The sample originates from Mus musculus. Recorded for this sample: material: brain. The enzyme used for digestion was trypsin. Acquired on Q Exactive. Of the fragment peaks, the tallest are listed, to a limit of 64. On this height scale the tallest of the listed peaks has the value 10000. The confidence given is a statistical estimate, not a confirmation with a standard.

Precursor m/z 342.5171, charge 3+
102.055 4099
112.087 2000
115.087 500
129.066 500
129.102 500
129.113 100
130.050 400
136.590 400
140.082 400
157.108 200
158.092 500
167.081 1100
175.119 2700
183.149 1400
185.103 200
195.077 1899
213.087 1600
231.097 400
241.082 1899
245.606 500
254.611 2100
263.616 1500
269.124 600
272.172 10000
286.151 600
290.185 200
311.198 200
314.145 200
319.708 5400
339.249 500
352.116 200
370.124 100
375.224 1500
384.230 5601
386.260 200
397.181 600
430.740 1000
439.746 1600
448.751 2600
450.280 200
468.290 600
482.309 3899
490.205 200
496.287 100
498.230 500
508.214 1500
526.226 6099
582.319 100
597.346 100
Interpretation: EEERPLPR
Conf.: very strong
Modifications: none
Formula: C43H72N14O15
Precursor mass error: -0.7 ppm
Bonds covered: 6 of 7
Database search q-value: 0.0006
Protein match: Potassium voltage-gated channel subfamily A member 3 (Kcna3, P16390)
Observed mass: 1024.529 Da
Residues the ladder does not order: P5-L6
Fragment annotation:
ion	m/z
y2	272.172
b4-H2O	526.226
y6(2+)	384.230
y5(2+)	319.708
a1	102.055
y4	482.309
y1	175.119
y7(2+)	448.751
imm. R-NH3	112.087
b2-H2O	241.082
y7-H2O(2+)	439.746
b4-H2O(2+)	263.616
y6-H2O(2+)	375.224
int. ER	286.151
y1-NH3	158.092
y2(2+)	136.590
a2	231.097
y1-H2O	157.108
y5-NH3(2+)	311.198
imm. R	129.113
b3-H2O	370.124
int. ERPL	496.287